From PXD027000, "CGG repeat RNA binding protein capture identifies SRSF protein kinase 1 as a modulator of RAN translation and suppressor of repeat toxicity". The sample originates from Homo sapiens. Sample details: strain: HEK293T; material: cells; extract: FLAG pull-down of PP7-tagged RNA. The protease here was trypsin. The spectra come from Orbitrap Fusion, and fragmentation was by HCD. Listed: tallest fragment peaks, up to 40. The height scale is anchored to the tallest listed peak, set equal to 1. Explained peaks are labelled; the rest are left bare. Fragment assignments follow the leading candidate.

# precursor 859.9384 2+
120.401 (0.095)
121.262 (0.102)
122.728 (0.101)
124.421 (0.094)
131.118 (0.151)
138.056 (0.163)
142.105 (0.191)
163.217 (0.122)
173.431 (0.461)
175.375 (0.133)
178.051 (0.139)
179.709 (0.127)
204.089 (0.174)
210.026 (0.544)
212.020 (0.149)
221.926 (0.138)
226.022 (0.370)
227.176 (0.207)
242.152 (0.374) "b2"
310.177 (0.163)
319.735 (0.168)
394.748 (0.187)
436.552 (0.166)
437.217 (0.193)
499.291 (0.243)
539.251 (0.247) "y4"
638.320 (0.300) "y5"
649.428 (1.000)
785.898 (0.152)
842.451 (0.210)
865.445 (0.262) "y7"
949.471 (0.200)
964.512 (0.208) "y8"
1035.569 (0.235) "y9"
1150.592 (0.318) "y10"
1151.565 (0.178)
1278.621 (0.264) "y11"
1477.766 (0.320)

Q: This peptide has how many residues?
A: Number of residues: 15.

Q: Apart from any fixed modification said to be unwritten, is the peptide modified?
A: Yes, this peptide has carbamidomethylation on C12 and a heavy SILAC label on K15.

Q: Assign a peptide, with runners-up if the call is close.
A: LQAQQDAVNIVC[+57.0215]HSK[+8.0142] - confident, 99%

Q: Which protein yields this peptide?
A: 26S proteasome non-ATPase regulatory subunit 4 (PSMD4, P55036), residues 26 to 40.

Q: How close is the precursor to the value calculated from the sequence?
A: Calculated m/z 859.9403 implies an error of -2.2 ppm.

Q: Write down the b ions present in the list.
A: b2.

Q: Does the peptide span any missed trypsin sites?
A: No, none.